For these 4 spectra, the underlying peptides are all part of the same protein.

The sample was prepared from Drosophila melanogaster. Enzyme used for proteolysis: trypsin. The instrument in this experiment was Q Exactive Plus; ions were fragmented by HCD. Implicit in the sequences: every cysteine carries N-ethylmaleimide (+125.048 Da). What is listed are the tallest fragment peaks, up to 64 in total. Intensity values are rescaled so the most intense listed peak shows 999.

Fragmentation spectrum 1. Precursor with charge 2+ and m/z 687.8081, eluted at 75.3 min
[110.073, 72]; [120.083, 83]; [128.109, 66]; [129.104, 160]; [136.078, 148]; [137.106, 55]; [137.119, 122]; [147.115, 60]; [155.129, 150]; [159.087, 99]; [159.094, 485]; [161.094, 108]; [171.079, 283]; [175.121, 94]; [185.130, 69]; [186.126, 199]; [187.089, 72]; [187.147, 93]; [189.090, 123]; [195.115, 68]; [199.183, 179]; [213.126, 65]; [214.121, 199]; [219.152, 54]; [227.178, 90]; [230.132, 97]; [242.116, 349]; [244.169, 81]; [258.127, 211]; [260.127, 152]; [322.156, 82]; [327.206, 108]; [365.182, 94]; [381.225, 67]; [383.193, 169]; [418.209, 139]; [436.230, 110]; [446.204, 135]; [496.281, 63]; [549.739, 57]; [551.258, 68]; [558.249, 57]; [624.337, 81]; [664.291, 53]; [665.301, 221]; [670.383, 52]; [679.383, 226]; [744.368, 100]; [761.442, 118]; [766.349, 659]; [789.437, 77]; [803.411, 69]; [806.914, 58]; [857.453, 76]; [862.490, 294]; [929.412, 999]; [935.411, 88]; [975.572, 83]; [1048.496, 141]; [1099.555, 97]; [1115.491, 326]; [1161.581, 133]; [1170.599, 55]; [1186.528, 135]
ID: TSAWYTNDNFR
How sure: high, 99%
Annotation: imm. F at 120.083, imm. Y at 136.078, imm. W at 159.094, a2 at 161.094, b2-H2O at 171.079, y1 at 175.121, b2 at 189.090, b3-H2O at 242.116, b3 at 260.127, a4 at 418.209, y3 at 436.230, b4 at 446.204, y8-NH3^2 at 549.739, y4 at 551.258, y8^2 at 558.249, y5 at 665.301, y6 at 766.349, y7 at 929.412, y8 at 1115.491, y9 at 1186.528

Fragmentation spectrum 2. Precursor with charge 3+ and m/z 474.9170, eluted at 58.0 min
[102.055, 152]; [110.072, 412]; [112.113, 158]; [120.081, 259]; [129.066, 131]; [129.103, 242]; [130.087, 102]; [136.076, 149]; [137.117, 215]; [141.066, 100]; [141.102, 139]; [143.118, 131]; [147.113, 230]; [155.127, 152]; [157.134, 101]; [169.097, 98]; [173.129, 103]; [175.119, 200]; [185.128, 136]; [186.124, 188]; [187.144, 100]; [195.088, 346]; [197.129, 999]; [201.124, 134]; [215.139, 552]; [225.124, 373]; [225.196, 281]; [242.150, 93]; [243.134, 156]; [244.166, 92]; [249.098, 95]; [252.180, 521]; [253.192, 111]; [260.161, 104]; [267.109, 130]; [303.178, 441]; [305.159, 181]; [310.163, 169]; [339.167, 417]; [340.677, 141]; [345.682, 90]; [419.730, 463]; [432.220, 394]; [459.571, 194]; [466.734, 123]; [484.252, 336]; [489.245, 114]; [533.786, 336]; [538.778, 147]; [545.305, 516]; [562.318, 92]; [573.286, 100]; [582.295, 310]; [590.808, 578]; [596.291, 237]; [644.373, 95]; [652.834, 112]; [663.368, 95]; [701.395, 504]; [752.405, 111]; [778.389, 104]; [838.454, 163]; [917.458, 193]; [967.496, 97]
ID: ELNVEHGVLEQR
How sure: high, 99%
Annotation: a1 at 102.055, imm. H at 110.072, y1 at 175.119, HG internal at 195.088, a2 at 215.139, b2-H2O at 225.124, b2 at 243.134, EH-H2O internal at 249.098, EH internal at 267.109, y2 at 303.178, b3-H2O at 339.167, y7^2 at 419.730, y3 at 432.220, y8^2 at 484.252, y9^2 at 533.786, y4 at 545.305, y10-NH3^2 at 582.295, y10^2 at 590.808, y5 at 644.373, y6 at 701.395, y7 at 838.454, y8 at 967.496

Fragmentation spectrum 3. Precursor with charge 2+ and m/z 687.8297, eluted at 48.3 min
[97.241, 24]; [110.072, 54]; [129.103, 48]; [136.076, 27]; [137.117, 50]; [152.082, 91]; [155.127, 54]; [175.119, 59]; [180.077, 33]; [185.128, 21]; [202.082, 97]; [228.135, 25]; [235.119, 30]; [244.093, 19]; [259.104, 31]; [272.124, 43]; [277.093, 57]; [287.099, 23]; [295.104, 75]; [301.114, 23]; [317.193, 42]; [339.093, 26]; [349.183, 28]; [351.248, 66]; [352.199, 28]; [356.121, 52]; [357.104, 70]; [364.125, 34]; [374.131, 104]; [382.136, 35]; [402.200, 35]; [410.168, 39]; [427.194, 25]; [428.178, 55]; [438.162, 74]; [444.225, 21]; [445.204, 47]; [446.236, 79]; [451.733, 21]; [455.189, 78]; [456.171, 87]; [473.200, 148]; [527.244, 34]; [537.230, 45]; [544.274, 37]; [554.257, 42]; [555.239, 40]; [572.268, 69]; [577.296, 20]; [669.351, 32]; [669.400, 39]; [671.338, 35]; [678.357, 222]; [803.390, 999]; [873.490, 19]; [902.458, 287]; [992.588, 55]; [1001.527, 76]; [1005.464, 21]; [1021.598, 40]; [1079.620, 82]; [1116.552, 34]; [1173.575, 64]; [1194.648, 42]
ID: SNGDVVPEEVSSR
How sure: high, 99%
Annotation: y1 at 175.119, b2 at 202.082, b3 at 259.104, GDV internal at 272.124, NGD internal at 287.099, y3 at 349.183, b4-H2O at 356.121, b4-NH3 at 357.104, b4 at 374.131, y7^2 at 402.200, a5 at 445.204, y8^2 at 451.733, b5-H2O at 455.189, b5-NH3 at 456.171, b5 at 473.200, a6 at 544.274, b6-H2O at 554.257, b6-NH3 at 555.239, b6 at 572.268, y5 at 577.296, y7 at 803.390, y8 at 902.458, y9 at 1001.527, y10 at 1116.552, y11 at 1173.575

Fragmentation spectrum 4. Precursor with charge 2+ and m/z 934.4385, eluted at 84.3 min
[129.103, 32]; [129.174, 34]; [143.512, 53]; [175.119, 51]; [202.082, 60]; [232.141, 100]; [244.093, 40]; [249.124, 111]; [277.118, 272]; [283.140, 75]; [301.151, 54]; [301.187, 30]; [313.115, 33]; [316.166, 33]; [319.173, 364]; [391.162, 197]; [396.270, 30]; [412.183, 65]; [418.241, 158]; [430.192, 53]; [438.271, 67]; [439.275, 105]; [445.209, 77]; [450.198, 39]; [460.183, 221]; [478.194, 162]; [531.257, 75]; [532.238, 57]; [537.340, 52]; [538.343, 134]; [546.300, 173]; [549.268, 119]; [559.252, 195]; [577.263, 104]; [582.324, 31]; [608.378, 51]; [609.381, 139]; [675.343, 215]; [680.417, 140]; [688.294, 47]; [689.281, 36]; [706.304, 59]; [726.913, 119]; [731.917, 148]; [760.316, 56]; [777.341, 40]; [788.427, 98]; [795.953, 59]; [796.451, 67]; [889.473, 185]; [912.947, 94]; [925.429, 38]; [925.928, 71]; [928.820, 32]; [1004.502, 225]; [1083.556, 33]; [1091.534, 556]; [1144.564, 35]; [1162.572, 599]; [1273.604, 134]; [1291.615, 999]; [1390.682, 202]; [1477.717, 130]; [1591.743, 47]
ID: FENSVEASDTLEQVSGR
How sure: high, 99%
Annotation: y1 at 175.119, NS internal at 202.082, y2 at 232.141, EN internal at 244.093, a2 at 249.124, b2 at 277.118, NSV-H2O internal at 283.140, NSV internal at 301.151, y3 at 319.173, b3 at 391.162, y4 at 418.241, ENSV internal at 430.192, a4 at 450.198, b4-H2O at 460.183, b4 at 478.194, y5 at 546.300, a5 at 549.268, b5-H2O at 559.252, b5 at 577.263, y6 at 675.343, b6-H2O at 688.294, b6-NH3 at 689.281, b6 at 706.304, b7-NH3 at 760.316, b7 at 777.341, y7 at 788.427, y8 at 889.473, precursor-H2O^2 at 925.429, precursor-NH3^2 at 925.928, y9 at 1004.502, y10 at 1091.534, y11-H2O at 1144.564, y11 at 1162.572, y12-H2O at 1273.604, y12 at 1291.615, y13 at 1390.682, y14 at 1477.717, y15 at 1591.743

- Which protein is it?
  Uncharacterized protein, isoform B (Dmel\CG7737, A0A0B4LET0).

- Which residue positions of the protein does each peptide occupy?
  SNGDVVPEEVSSR (135-147), FENSVEASDTLEQVSGR (205-221), ELNVEHGVLEQR (254-265), TSAWYTNDNFR (435-445).

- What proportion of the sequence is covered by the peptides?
  The peptides include 53 of the 543 residues of the protein (10%).